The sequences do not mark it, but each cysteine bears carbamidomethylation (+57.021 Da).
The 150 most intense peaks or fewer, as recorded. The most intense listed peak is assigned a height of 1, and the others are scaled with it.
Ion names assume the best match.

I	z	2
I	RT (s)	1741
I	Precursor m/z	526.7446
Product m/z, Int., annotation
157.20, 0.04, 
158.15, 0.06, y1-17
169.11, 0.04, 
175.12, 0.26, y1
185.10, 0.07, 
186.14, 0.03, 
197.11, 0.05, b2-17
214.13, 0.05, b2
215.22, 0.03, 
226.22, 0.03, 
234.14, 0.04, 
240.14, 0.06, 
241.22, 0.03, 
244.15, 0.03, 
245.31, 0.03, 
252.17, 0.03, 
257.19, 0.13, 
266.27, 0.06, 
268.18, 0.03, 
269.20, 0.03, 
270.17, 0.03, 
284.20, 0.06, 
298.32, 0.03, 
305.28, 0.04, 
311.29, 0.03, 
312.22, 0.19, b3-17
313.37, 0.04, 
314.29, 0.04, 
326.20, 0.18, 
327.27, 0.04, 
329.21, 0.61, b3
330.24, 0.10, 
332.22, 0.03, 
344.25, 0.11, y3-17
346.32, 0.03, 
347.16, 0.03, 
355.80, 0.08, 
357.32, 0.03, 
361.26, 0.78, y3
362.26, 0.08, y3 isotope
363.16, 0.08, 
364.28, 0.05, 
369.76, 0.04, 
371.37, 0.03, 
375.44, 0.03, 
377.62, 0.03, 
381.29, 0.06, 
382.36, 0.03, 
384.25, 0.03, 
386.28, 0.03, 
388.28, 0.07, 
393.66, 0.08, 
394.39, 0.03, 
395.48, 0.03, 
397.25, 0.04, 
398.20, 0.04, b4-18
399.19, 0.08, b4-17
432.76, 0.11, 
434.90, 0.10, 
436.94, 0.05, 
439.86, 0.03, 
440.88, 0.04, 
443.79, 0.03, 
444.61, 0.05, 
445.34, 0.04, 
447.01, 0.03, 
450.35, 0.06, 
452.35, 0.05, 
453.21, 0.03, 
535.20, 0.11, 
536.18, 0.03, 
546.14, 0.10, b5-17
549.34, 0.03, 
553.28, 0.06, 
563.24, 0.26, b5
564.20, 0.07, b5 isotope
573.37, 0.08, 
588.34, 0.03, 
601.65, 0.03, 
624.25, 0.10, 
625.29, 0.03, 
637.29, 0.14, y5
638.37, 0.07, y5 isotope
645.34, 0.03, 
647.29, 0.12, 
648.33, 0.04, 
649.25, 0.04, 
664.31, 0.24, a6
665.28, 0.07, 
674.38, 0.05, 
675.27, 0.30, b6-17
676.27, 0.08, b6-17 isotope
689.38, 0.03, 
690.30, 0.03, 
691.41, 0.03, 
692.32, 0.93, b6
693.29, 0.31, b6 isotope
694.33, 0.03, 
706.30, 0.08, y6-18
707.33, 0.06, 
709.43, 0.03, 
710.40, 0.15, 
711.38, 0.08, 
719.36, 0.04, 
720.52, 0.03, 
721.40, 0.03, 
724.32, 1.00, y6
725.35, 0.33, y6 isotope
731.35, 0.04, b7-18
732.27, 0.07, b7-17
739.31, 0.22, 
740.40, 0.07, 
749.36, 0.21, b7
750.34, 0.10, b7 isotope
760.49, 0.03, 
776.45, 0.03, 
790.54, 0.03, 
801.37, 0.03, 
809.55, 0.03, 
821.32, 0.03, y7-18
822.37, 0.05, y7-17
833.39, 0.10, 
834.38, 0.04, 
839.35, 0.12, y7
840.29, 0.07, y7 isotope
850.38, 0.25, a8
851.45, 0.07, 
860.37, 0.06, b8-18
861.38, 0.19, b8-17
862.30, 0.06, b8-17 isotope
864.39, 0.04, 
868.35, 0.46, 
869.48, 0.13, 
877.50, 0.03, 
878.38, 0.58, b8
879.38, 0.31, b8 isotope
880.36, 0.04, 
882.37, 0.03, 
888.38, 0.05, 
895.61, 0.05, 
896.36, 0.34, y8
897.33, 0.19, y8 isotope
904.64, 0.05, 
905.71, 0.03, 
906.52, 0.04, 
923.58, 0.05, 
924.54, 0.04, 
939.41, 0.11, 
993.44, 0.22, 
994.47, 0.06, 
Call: RGDSFEGER (90%)
PTMs: none
Elemental formula: C42H65N15O17
Share of listed intensity explained: 59%
Bond coverage: 8 of 8
Neutral mass: 1051.475 Da

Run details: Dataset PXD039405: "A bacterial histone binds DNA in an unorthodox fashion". The sample: organism: Bdellovibrio bacteriovorus; material: cells; extract: sucrose gradient top fraction (soluble cytosolic proteins); method: LTQ Orbitrap Velos, CID, 120 min stepped gradient. Protein cleavage by trypsin. How were the ions fragmented? By CID. Fragment m/z values are accurate only to about 0.5.